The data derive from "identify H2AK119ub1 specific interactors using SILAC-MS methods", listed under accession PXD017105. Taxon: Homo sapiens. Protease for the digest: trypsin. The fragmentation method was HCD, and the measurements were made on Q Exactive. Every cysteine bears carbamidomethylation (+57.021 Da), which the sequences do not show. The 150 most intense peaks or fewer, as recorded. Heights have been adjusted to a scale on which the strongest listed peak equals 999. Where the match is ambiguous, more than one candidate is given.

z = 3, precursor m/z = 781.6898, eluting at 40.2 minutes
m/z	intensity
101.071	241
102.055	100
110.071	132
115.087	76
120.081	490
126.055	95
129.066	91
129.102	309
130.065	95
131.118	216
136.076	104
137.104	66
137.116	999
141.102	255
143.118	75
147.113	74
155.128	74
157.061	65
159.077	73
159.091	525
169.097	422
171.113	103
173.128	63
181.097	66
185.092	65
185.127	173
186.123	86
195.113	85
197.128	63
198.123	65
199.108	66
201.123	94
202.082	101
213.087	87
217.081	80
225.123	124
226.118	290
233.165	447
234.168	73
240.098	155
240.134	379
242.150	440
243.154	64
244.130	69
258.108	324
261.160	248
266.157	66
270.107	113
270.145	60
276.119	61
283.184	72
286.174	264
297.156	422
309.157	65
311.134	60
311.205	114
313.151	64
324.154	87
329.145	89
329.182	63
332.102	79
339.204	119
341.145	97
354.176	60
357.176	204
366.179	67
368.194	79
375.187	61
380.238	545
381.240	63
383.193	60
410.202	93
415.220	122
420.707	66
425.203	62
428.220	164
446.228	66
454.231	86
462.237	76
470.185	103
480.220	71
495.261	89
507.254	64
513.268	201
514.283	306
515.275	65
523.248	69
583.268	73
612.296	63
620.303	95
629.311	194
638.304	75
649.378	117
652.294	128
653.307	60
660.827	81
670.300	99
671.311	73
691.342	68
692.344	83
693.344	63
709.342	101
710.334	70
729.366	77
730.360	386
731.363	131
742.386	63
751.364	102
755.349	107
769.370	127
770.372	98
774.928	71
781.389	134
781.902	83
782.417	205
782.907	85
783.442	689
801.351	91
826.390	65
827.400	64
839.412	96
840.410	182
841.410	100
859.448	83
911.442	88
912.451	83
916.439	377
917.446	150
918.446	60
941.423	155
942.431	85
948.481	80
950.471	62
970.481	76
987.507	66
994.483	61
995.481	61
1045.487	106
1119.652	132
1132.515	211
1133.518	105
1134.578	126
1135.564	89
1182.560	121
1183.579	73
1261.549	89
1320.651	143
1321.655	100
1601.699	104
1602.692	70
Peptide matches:
1. SSTVAPAQPDGAESEWTDVETR(+10) (0.99)
Formula: C91[13C]6H149N23[15N]4O40 | Calculated mass: 2342.0538 Da | Precursor error: -2.6 ppm | Explained intensity: 31% | Bonds covered: 15 of 21 | Protein: Kinesin-like protein KIF23 (KIF23, Q02241) | Position in protein: 911-932 | Organism: Homo sapiens
Peak annotations:
| m/z | ion |
|---|---|
| 185.13 | y1 |
| 286.17 | y2 |
| 415.22 | y3 |
| 514.28 | y4 |
| 629.31 | y5 |
| 730.36 | y6 |
| 916.44 | y7 |
| 1045.49 | y8 |
| 523.25 | y8²⁺ |
| 1132.52 | y9 |
| 1261.55 | y10 |
| 1601.70 | y14 |
| 801.35 | y14²⁺ |
| 276.12 | b3 |
| 375.19 | b4 |
| 446.23 | b5 |
| 839.41 | b9 |
| 199.11 | y3-H2O²⁺ |
| 612.30 | y5-NH3 |
| 157.06 | b2-H2O |
| 258.11 | b3-H2O |
| 357.18 | b4-H2O |
| 428.22 | b5-H2O |
| 240.13 | internal APA |
| 270.11 | internal PDG |
| 297.16 | internal PAQ |
| 339.20 | internal VAPA |
| 341.15 | internal QPD |
| 368.19 | internal APAQ |
| 470.19 | internal PDGAE |
| 101.07 | immonium Q |
| 102.06 | immonium E |
| 159.09 | immonium W |
| 731.36 | y6+i |
| 917.45 | y7+i |
| 918.45 | y7+2i |
| 1133.52 | y9+i |
| 1602.69 | y14+i |